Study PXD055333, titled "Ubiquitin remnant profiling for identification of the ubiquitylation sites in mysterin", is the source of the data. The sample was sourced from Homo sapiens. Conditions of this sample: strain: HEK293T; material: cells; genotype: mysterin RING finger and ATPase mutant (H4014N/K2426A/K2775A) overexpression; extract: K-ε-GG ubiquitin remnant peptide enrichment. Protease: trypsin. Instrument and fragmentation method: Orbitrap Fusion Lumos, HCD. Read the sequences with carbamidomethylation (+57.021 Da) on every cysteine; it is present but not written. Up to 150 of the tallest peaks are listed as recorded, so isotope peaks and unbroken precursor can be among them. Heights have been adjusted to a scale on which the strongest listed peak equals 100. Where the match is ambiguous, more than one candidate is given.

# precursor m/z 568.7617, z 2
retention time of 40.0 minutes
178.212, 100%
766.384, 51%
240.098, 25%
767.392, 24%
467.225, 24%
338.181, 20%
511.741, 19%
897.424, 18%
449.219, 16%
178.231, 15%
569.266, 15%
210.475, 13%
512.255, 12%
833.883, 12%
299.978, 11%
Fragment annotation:
y(2)	338.18
y(3)	467.23
y(5)	766.38
y(6)	897.42
y(6)^2	449.22
b(2)	240.10
y(5) isotope	767.39
Peptide matches:
1. (pyro)-QQMGK(gg)EYR - almost certain
Elemental formula: C47H73N15O16S | Theoretical neutral mass: 1135.5080 Da | Error: +0.7 ppm | Explained intensity: 48% | Backbone bonds with an ion: 4 of 7 | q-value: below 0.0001 | Protein: 14-3-3 protein beta/alpha (YWHAB, P31946) | Protein's organism: Homo sapiens